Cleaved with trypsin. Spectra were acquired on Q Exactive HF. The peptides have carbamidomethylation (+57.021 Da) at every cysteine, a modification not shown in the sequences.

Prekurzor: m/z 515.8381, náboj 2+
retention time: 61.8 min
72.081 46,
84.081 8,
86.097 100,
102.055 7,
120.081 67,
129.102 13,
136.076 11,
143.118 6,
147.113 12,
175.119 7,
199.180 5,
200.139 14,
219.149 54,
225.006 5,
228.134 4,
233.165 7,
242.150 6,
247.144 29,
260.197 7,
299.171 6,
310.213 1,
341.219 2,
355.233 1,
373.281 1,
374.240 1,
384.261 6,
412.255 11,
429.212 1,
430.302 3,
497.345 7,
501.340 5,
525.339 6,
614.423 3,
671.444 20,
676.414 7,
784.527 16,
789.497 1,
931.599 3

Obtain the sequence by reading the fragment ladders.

Taking the precursor at m/z 515.8381 with its charge of 2+, we get a neutral mass of 1029.662 Da.

The y series goes from the C-terminus, and its starting value is water plus a proton (19.018):
y1 147.113: +128.095 = K
y2 260.197: +113.084 = L/I
y3 373.281: +113.084 = L/I
y4 430.302: +57.021 = G
y5 501.340: +71.038 = A
y6 614.423: +113.083 = L/I
y7 671.444: +57.021 = G
y8 784.527: +113.083 = L/I
y9 931.599: +147.072 = F
What is left from the last y ion to MH+: 99.07 = V

Answer: the peptide is VFIGIAGIIK, with calculated mass 1029.659 Da. The steps do not tell L from I, so the letters chosen there are not shown by the ladders.

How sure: confident, 99%
Fragment assignments: y1 147.113, y2 260.197, y3 373.281, y4 430.302, y5 501.340, y6 614.423, y7 671.444, y8 784.527, y9 931.599, b2 247.144, y1-H2O 129.102, a2 219.149, int. GIA 242.150, int. GIAG 299.171, int. IGIA 355.233, Imm-V 72.081, Imm-K-NH3 84.081, Imm-L/I 86.097, Imm-F 120.081